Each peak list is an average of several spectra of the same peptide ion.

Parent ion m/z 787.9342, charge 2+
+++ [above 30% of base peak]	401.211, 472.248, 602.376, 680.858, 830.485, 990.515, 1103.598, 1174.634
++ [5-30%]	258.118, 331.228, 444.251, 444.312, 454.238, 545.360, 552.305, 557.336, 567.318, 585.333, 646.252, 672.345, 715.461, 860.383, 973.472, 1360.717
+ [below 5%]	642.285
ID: TLWAIC[Carbamidomethyl]DLGTLIAK (confident)
Identified fragments:
990.515  y9
472.248  b4
680.858  y12++
1103.598  y10
1174.634  y11
401.211  b3
830.485  y8
602.376  y6
585.333  b5
672.345  y12-NH3++
715.461  y7
258.118  int WA
454.238  b4-H2O
1360.717  y12
567.318  b5-H2O
557.336  a5
545.360  y5
552.305  y10++
973.472  b8
331.228  y3
444.312  y4
444.251  a4
860.383  b7

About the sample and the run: The origin of the sample is Zea mays. The method of fragmentation was CID.